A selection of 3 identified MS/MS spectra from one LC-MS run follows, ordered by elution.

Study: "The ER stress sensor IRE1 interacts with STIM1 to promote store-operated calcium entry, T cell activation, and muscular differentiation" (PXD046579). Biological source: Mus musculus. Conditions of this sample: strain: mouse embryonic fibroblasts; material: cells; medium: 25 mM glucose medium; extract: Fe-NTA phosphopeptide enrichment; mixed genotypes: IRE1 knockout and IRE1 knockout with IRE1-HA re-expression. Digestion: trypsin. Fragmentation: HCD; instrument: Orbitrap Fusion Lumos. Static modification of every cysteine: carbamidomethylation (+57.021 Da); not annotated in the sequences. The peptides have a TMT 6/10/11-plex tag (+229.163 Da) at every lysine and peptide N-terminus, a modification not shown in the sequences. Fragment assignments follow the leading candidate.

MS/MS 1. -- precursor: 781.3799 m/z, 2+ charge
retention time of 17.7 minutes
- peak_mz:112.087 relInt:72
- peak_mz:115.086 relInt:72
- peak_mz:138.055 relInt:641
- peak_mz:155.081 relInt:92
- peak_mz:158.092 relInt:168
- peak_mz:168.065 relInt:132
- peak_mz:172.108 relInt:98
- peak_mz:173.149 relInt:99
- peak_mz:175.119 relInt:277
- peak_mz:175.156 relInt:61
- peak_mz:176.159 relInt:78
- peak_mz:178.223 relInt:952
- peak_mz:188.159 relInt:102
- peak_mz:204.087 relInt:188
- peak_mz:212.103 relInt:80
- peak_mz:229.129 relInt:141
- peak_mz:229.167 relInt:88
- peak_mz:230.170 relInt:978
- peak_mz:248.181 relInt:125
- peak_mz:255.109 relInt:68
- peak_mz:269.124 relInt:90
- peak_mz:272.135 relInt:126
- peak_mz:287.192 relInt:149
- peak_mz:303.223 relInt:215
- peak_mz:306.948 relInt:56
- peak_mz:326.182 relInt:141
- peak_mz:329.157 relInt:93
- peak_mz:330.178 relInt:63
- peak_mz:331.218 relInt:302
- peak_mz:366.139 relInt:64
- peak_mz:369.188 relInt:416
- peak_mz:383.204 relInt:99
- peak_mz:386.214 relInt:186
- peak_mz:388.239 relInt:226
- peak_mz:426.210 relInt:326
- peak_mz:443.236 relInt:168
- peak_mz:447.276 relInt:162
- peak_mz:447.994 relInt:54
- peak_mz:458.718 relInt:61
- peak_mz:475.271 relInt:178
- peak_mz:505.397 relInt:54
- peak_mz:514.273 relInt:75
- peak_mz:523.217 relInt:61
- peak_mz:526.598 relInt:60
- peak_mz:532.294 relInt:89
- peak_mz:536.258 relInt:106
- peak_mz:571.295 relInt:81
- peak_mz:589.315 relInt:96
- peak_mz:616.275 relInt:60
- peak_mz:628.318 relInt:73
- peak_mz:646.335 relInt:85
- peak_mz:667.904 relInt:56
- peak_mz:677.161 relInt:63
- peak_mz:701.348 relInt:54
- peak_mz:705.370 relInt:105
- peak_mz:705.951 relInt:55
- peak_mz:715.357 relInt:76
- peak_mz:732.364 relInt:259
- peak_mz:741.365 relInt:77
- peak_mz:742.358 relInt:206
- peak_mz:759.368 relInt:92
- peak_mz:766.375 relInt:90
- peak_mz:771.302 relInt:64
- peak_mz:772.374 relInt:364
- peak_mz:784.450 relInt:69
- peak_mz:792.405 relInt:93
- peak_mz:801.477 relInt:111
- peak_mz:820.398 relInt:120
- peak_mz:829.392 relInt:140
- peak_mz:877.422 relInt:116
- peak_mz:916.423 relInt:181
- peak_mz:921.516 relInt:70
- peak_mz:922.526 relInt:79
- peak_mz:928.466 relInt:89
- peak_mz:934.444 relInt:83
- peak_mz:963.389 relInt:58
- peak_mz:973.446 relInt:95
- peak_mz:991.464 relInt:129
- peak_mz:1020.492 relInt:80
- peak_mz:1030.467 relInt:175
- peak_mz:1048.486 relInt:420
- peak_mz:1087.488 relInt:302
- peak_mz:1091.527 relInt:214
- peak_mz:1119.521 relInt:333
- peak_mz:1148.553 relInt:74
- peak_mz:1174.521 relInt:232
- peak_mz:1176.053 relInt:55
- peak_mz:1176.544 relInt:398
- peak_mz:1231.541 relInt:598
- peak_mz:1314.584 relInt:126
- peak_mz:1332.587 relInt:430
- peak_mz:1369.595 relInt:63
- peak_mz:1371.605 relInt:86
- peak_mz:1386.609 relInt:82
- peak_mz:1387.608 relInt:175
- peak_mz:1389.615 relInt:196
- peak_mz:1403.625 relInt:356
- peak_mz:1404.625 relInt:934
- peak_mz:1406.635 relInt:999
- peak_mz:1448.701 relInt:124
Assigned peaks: tag ion 230.170 | y17 1231.541 | b12 1048.486 | y4-17 369.188 | b14 1176.544 | prec-18^2 772.374 | b13 1119.521 | y5-17 426.210 | y15 1087.488 | b1 331.218 | y1 175.119 | y16 1174.521 | b2 388.239 | a1 303.223 | a13 1091.527 | y10 742.358 | y4 386.214 | y12 916.423 | b3 475.271 | y14 1030.467 | y1-17 158.092 | y5 443.236 | a3 447.276 | y11 829.392 | b11 991.464 | y3-17 272.135 | b8 820.398 | b9 877.422 | b5 589.315 | y13 973.446 | a8 792.405 | internal GP 155.081 | internal GPGG 269.124 | b4 532.294 | b6 646.335 | b10 934.444 | y7 571.295 | internal GPG 212.103 | a12 1020.492 | b7-18 715.357 | y6 514.273 | a14 1148.553 | y8 628.318 | imm. R-17 112.087 | y12^2 458.718 | y17^2 616.275
Proposed peptides:
1. TGSGGGSSGGGGAGPGGR (confidence 0.99)
Precursor error: +0.6 ppm
Intensity explained: 51%
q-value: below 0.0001
Protein's organism: Mus musculus
Precursor neutral mass: 1560.745 Da

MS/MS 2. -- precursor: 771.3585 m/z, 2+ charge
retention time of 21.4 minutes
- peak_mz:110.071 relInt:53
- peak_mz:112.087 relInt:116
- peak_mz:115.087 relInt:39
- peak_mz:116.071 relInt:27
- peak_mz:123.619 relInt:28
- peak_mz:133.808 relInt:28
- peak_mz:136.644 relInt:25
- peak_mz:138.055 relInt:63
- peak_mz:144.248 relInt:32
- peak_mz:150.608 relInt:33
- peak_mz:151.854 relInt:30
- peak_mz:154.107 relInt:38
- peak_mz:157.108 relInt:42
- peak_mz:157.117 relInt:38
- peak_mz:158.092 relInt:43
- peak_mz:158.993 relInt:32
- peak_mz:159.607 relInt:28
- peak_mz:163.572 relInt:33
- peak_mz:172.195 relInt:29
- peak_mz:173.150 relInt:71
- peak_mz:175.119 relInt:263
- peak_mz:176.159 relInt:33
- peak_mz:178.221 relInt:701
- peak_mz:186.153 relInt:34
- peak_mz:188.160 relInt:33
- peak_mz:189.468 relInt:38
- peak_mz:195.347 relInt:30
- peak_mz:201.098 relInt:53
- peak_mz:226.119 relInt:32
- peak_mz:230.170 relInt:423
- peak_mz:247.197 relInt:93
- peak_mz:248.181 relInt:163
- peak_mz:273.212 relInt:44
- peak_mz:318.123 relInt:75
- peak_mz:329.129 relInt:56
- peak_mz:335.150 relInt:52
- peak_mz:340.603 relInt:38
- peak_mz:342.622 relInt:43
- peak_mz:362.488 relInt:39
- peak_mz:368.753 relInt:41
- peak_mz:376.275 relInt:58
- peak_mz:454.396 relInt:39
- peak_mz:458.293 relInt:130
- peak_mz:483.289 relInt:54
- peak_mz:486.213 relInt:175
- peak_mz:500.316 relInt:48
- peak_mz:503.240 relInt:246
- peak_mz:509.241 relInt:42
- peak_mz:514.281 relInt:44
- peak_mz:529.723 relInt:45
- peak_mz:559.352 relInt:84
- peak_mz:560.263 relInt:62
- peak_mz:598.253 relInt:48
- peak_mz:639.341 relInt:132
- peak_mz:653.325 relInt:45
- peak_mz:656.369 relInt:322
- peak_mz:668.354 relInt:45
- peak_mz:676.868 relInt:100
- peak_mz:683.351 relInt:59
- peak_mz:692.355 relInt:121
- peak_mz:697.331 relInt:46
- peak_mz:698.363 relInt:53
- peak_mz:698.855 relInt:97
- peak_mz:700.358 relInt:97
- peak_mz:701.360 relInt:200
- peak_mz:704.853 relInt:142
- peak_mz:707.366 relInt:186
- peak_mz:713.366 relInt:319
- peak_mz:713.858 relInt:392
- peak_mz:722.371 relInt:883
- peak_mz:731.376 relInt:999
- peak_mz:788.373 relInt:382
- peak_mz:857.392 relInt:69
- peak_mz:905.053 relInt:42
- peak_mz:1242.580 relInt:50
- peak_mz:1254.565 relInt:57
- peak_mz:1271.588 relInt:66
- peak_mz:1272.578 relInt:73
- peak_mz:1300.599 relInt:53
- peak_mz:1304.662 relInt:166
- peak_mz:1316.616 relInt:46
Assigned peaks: prec-98^2 722.371 | tag ion 230.170 | y7 788.373 | b5-98 656.369 | y1 175.119 | y4 503.240 | y4-17 486.213 | imm. R-17 112.087 | y2-17 318.123 | y8-98 857.392 | internal PAC 329.129 | b3-17 483.289 | y2 335.150 | b3 500.316 | y1-17 158.092 | y1-18 157.108
Proposed peptides:
1. GGRSS(ph)PSTPACR (confidence 0.95)
Precursor error: +0.3 ppm
Intensity explained: 34%
Protein's organism: Mus musculus
Precursor neutral mass: 1540.702 Da

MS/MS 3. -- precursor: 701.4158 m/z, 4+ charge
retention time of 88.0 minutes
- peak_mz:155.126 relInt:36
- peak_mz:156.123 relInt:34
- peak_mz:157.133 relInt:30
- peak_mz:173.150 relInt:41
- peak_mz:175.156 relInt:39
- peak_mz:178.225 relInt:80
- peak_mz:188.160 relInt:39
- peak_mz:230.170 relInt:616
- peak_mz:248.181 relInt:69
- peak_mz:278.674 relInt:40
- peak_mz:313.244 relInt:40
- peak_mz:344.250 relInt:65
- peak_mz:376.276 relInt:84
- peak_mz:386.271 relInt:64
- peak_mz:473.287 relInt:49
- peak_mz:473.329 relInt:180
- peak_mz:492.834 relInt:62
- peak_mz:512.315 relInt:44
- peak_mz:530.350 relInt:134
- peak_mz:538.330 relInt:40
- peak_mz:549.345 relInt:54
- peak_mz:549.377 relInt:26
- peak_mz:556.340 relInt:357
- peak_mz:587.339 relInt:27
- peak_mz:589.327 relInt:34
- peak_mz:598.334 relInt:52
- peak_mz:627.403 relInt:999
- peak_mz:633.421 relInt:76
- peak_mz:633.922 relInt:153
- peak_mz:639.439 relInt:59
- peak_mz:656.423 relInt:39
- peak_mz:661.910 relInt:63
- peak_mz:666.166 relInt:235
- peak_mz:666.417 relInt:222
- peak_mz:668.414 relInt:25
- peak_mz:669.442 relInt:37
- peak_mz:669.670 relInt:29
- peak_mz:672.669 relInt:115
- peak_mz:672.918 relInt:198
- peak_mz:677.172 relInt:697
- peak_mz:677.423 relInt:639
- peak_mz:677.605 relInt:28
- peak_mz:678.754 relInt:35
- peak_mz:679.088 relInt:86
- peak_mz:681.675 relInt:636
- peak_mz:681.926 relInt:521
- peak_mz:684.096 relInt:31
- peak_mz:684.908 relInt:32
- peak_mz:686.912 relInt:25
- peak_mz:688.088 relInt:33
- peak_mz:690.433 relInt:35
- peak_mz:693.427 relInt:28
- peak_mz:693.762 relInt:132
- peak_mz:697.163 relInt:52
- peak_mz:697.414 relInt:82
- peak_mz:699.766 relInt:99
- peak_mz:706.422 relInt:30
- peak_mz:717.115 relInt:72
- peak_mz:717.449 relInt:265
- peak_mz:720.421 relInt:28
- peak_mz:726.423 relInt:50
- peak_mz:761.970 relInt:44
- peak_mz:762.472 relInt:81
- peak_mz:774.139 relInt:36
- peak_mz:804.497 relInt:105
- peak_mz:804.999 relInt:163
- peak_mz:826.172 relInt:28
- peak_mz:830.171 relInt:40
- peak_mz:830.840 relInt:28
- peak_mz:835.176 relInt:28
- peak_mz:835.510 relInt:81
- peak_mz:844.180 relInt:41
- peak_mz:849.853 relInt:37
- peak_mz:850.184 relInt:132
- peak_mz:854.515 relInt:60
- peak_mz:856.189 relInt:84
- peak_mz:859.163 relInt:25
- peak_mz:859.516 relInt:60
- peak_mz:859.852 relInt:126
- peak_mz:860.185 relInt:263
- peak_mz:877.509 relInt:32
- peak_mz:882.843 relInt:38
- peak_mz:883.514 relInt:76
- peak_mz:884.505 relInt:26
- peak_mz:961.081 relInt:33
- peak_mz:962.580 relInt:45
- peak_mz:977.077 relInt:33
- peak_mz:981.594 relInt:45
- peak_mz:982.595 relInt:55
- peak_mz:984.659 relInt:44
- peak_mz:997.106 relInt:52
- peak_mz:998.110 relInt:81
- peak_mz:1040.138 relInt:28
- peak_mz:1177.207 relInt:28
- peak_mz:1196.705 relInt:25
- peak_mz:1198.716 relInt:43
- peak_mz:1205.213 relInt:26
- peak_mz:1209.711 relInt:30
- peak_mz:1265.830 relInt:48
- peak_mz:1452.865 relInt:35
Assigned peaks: y4 627.403 | tag ion 230.170 | b3-98 556.340 | y2 473.329 | y12^2 isotope 804.999 | y3 530.350 | y12^2 804.497 | y1 376.276 | prec-17^4 isotope 697.414 | y8^2 633.421 | y15^3 717.115 | b1 386.271 | y5^2 492.834 | internal PALK 639.439 | b6-98^2 549.345 | b6^2 598.334 | prec-17^4 697.163 | y8 1265.830 | y5 984.659 | b3-98^2 278.674 | b6-18^2 589.327 | b9-98^2 684.908 | b10-98^2 720.421 | y6^2 549.377
Proposed peptides:
1. RTS(ph)PSKPSSAPALKPGPK (confidence 0.90)
2. RT(ph)SPSKPSSAPALKPGPK (confidence 0.10)
Positional isomers that this scan does not fully resolve.
Precursor error: +0.0 ppm
Intensity explained: 33%
Protein's organism: Mus musculus
Precursor neutral mass: 2801.634 Da